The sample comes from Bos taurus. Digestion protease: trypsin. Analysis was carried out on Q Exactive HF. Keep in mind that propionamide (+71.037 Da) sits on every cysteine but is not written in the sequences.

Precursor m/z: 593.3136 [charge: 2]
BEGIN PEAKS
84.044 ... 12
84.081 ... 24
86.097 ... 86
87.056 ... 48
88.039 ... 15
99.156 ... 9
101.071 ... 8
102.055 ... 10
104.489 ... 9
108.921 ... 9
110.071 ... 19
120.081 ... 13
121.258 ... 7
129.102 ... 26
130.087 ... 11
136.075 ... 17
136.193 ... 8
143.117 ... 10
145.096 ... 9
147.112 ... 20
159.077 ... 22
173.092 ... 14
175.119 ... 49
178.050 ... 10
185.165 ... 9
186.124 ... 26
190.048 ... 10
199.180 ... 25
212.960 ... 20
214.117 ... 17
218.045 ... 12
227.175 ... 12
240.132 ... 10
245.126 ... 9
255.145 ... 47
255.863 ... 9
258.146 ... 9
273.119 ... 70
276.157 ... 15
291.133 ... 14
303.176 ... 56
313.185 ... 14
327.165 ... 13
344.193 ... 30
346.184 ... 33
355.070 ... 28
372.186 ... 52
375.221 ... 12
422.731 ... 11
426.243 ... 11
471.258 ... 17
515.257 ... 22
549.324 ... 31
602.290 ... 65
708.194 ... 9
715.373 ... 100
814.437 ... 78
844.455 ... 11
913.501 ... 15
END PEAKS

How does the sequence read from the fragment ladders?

Taking the precursor at m/z 593.3136 with its charge of 2+, we get a neutral mass of 1184.613 Da.

y ladder, read from the C-terminal end, beginning with water plus a proton (19.018):
y1 175.119: +156.101 = R
y2 303.176: +128.057 = Q
y4 515.257: +212.081 = a gap that could be D + P
y5 602.290: +87.033 = S
y6 715.373: +113.083 = L/I
y7 814.437: +99.064 = V
y8 913.501: +99.064 = V
From the end of the y ladder to the whole peptide (MH+): 272.12 = an open gap

Series: b; read from: N-terminus; start: a proton (1.007):
b2 159.077: +158.070 = a gap that could be A + S, or G + T
b3 273.119: +114.042 = N
b4 372.186: +99.067 = V
b5 471.258: +99.072 = V

The steps fix [158.070]NVVLS[212.081]QR, where a mass stands for residues that they leave open. Mass does not tell L from I, so L stands for either.

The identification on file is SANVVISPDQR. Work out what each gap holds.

158.070: SA, 158.069 by calculation
212.081: PD, 212.080 by calculation
Whole peptide: calculated 1184.615 Da, measured 1184.613.

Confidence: almost certain, 99%
Matched peaks: 84.044 (imm(Q-17)), 86.097 (imm(L/I)), 87.056 (imm(N)), 88.039 (imm(D)), 101.071 (imm(Q)), 159.077 (b2), 175.119 (y1), 186.124 (int(NV-28)), 214.117 (int(NV)), 245.126 (a3), 273.119 (b3), 303.176 (y2), 313.185 (int(NVV)), 344.193 (a4), 372.186 (b4), 471.258 (b5), 515.257 (y4), 602.290 (y5), 715.373 (y6), 814.437 (y7), 913.501 (y8)